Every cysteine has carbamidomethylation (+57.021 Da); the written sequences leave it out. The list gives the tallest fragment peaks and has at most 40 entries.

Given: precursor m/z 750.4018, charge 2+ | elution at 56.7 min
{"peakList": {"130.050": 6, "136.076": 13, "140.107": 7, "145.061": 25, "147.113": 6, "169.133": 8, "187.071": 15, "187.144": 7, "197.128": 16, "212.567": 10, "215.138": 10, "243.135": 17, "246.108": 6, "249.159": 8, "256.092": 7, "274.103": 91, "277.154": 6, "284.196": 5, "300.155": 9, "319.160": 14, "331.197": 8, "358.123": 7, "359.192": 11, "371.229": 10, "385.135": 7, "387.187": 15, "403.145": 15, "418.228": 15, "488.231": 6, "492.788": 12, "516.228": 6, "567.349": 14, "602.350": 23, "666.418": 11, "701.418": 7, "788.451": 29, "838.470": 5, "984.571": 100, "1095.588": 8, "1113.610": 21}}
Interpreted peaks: 147.11 y1, 319.16 y3, 418.23 y4, 602.35 y5, 701.42 y6, 788.45 y7, 984.57 y9, 492.79 y9++, 1113.61 y10, 145.06 b2, 274.10 b3, 387.19 b4, 516.23 b5, 256.09 b3-H2O, 246.11 a3, 359.19 a4, 488.23 a5, 169.13 int. PV-CO, 187.07 int. GE, 197.13 int. PV, 215.14 int. EI-CO, 243.14 int. EI, 284.20 int. VK(prop), 300.16 int. GEI, 371.23 int. SVK(prop), 567.35 int. PVSVK(prop), 666.42 int. PVSVK(prop)V
Best match: SGEIEPVSVK(prop)VGDK 90%
Modifications: propionylation on K10 | Elemental formula: C65H110N16O24 | Theoretical neutral mass: 1498.7879 Da | Precursor error: +0.8 ppm | Matched intensity: 83% | Observed mass: 1498.789 Da

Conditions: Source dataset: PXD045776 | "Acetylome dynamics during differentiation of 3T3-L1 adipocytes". This one is from Mus musculus. Recorded for this sample: strain: 3T3-L1; material: differentiating adipocyte cells; extract: acetyl-lysine peptide immunoaffinity enrichment. Enzyme: trypsin. The mass spectrometer used for acquisition was Q Exactive HF.